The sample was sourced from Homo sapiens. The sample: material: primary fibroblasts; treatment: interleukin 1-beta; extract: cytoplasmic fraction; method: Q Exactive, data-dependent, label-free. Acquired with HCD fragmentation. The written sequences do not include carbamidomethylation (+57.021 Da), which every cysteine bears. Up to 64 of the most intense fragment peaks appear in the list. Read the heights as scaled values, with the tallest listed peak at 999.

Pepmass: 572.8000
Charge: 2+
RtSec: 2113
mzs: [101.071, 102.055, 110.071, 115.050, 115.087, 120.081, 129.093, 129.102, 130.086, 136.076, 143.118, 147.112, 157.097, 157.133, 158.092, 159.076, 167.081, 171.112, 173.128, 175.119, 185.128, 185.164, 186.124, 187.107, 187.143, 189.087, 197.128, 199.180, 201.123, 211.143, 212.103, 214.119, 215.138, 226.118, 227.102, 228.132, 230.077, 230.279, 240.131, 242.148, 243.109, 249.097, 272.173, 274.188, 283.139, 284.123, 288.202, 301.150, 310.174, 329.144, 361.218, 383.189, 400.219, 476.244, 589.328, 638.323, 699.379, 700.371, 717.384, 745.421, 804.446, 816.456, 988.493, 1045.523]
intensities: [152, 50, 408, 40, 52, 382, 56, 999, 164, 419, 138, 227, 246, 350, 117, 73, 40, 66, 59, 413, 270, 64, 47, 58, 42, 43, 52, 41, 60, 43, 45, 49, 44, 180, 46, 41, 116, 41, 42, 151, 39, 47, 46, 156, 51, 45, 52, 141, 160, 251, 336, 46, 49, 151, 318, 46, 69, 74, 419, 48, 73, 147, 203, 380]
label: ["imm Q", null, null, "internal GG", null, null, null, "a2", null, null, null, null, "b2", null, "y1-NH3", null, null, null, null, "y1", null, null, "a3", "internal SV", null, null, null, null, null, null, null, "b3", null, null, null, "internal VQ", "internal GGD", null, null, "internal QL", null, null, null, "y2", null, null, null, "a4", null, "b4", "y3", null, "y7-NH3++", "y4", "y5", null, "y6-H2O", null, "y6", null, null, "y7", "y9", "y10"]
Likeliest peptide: VGGDVQLDSVR
Probability: 0.99
Elemental formula: C47H81N15O18
Calculated monoisotopic mass: 1143.5884 Da
Protein's organism: Homo sapiens
Order not shown by the fragments: none